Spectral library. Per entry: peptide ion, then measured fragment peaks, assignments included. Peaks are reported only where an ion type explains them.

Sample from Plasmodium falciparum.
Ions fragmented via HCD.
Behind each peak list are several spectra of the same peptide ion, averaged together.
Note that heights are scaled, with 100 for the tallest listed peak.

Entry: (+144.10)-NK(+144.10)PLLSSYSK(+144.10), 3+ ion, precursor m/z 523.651
136.08 8 Imm-Y
145.11 35 whole tag
259.15 7 b1
266.18 11 b2 2+
291.22 48 y1
314.70 6 b3 2+
371.25 84 b4 2+
378.25 100 y2
427.79 43 b5 2+
462.30 33 b6-H2O 2+
471.30 31 b6 2+
505.82 26 b7-H2O 2+
514.82 13 b7 2+
515.33 7 b7 2+ isotope
517.65 34 prec-H2O 3+
531.35 19 b2
541.31 62 y3
587.35 9 b8-H2O 2+
628.34 65 y4
655.90 12 y9 2+
697.36 8 y5-H2O
715.38 91 y5
741.49 28 b4
828.46 22 y6
854.57 11 b5
1038.60 8 y8
Posterior probability: 0.99

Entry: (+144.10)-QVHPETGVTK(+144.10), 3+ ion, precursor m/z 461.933
110.07 54 Imm-H
145.11 20 whole tag
159.08 4 internal TG
199.11 47 internal PE-CO
201.12 3 internal VT
209.14 5 internal VH-CO
227.10 41 internal PE
235.12 4 internal HP
237.14 3 internal VH
245.17 6 a1
255.15 17 b3 2+
273.17 46 b1
291.22 58 y1
303.68 6 b4 2+
310.14 8 internal PET-H2O
328.15 10 internal PET
344.24 9 a2
368.20 22 b5 2+
372.24 59 b2
374.25 5 y2-H2O
385.17 8 internal PETG
392.26 100 y2
409.72 7 b6-H2O 2+
418.72 4 b6 2+
429.25 19 y7-H2O 2+
438.23 7 b7-H2O 2+
438.26 11 y7 2+
447.24 8 b7 2+
455.93 6 prec-H2O 3+
481.30 46 a3
491.33 16 y3
509.30 71 b3
548.35 47 y4
631.39 7 y5-H2O
649.40 68 y5
760.44 13 y6-H2O
778.45 15 y6
875.50 6 y7
Posterior probability: 0.99